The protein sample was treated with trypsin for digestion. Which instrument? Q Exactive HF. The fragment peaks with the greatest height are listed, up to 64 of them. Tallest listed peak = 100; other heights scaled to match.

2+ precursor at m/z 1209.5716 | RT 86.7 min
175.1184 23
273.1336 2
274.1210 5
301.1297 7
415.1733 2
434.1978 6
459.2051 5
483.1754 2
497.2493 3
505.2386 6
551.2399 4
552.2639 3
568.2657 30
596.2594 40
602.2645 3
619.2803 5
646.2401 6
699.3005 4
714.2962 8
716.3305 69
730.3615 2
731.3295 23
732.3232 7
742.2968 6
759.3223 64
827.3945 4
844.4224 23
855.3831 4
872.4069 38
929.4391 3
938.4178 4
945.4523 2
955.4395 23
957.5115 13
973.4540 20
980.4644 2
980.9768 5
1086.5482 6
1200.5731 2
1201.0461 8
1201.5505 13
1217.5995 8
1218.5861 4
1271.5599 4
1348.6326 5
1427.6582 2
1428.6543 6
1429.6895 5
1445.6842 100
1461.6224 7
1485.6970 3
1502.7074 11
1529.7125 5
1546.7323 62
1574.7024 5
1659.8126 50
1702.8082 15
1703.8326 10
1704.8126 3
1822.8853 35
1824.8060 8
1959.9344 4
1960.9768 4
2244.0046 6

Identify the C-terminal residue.
Residue: arginine (R).

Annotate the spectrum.
y(1) (175.1184), internal-HY-CO (273.1336), b(2) (274.1210), internal-HY (301.1297), internal-NHY (415.1733), y(4) (434.1978), b(4) (459.2051), internal-C[Carbamidomethyl]ANH (483.1754), y(5) (505.2386), a(5) (568.2657), b(5) (596.2594), internal-PMMEL (602.2645), y(6) (619.2803), y(7)-NH3 (699.3005), y(7) (716.3305), internal-PMMELK (730.3615), a(6) (731.3295), b(6)-NH3 (742.2968), b(6) (759.3223), y(8)-NH3 (827.3945), y(8) (844.4224), b(7)-NH3 (855.3831), b(7) (872.4069), a(8) (945.4523), b(8)-H2O (955.4395), y(9) (957.5115), b(8) (973.4540), y(17)++ (980.4644), y(10) (1086.5482), precursor-H2O++ (1200.5731), precursor-NH3++ (1201.0461), b(10) (1201.5505), y(11) (1217.5995), y(12) (1348.6326), y(13)-H2O (1427.6582), y(13)-NH3 (1428.6543), y(13) (1445.6842), b(12) (1461.6224), y(14)-NH3 (1529.7125), y(14) (1546.7323), b(13) (1574.7024), y(15) (1659.8126), b(14) (1702.8082), y(16) (1822.8853), y(17) (1959.9344), b(20) (2244.0046)

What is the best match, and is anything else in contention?
IC[Carbamidomethyl]ANHYITPMMELKPNAGSDR
How sure: 99%